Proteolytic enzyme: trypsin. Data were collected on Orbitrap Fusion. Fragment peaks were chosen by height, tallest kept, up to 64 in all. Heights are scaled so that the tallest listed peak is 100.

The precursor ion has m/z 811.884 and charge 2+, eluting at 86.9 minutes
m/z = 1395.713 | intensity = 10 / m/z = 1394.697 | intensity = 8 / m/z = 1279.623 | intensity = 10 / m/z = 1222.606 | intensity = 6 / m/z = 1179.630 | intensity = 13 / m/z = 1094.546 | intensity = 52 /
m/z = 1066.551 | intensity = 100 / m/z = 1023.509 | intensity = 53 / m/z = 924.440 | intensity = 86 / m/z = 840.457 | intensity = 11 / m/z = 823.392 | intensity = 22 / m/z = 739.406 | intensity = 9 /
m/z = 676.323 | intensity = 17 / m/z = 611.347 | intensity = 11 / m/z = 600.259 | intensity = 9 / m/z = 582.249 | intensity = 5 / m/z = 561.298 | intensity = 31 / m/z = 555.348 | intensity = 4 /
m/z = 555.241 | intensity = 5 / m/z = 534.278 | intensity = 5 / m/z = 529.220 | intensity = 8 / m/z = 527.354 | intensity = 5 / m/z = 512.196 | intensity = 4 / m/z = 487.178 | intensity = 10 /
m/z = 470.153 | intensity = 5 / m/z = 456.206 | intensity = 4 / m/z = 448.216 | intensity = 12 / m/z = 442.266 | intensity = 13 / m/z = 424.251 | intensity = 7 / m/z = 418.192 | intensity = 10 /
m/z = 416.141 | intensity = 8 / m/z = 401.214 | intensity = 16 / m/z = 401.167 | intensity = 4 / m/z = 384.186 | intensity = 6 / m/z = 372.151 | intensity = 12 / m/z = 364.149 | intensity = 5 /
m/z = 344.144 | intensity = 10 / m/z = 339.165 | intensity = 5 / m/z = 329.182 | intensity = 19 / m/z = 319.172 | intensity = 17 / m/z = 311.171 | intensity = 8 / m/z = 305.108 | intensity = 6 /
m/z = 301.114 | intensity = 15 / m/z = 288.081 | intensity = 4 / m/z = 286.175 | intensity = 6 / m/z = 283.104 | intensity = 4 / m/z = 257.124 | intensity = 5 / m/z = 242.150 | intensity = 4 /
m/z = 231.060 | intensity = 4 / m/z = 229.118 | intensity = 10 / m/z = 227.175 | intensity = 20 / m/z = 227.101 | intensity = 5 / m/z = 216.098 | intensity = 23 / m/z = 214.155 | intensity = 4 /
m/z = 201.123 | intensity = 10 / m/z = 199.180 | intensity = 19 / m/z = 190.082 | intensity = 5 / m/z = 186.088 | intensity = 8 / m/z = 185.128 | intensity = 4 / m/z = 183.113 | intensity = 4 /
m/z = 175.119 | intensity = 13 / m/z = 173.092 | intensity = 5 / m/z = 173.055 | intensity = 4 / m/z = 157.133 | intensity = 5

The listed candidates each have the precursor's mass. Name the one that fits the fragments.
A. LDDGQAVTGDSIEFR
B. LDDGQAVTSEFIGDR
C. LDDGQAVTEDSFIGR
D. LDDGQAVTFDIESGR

D, i.e. LDDGQAVTFDIESGR. Looking at matched b and y ions, we get 12 for A, 12 for B, 12 for C and 16 for D.

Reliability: 99%
What each peak is: 175.119 (y1), 319.172 (y3), 448.216 (y4), 561.298 (y5), 676.323 (y6), 823.392 (y7), 924.440 (y8), 1023.509 (y9), 1094.546 (y10), 1222.606 (y11), 1279.623 (y12), 229.118 (b2), 344.144 (b3), 401.167 (b4), 529.220 (b5), 600.259 (b6), 512.196 (b5-NH3), 582.249 (b6-H2O), 201.123 (a2), 173.055 (internal DG), 186.088 (internal GQ), 231.060 (internal DD), 257.124 (internal GQA), 288.081 (internal DDG), 301.114 (internal DGQ), 364.149 (internal TFD), 372.151 (internal DGQA), 416.141 (internal DDGQ)
Likely co-fragmented peptide: LLSQLPETGAPIPER [z=2] - 227.175 (b2), 401.214 (y3), 442.266 (b4), 555.348 (b5), 611.347 (y5), 739.406 (y7), 840.457 (y8), 1066.551 (y10), 1179.630 (y11)